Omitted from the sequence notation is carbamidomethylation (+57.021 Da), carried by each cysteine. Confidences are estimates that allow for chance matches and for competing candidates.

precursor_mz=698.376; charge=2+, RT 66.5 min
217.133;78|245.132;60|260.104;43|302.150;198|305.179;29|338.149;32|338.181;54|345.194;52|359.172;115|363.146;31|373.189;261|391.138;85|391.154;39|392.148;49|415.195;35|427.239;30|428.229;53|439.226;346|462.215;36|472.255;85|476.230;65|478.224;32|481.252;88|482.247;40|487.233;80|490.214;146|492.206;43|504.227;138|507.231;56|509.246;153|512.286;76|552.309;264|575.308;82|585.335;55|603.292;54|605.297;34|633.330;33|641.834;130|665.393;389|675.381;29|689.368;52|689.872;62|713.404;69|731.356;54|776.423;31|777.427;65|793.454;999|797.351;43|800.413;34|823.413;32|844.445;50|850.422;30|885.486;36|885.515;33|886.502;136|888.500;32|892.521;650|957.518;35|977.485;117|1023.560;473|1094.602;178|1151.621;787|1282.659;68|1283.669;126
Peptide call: IMGAMVQIITYR 0.99
Modified residues: none; Monoisotopic mass: 1394.7414 Da; Intensity explained: 74%; Cleavages seen: 10 of 11; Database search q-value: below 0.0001
What each peak is:
y2: 338.181
y3: 439.226
y4: 552.309
y5: 665.393
y6: 793.454
y7: 892.521
y8: 1023.560
y8++: 512.286
y9: 1094.602
y10: 1151.621
y11: 1282.659
y11++: 641.834
b2: 245.132
b3: 302.150
b4: 373.189
b5: 504.227
b6: 603.292
b7: 731.356
b8: 844.445
b9: 957.518
y6-NH3: 776.423
y11-NH3++: 633.330
a2: 217.133
a4: 345.194
p-H2O++: 689.368
p-NH3++: 689.872
int MGA: 260.104
int MVQ: 359.172
int MVQI: 472.255

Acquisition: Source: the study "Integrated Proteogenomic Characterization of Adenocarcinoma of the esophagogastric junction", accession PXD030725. Organism of origin: Homo sapiens. Recorded for this sample: material: esophagogastric junction tissue. Digestion enzyme: trypsin. Spectra from autoflex.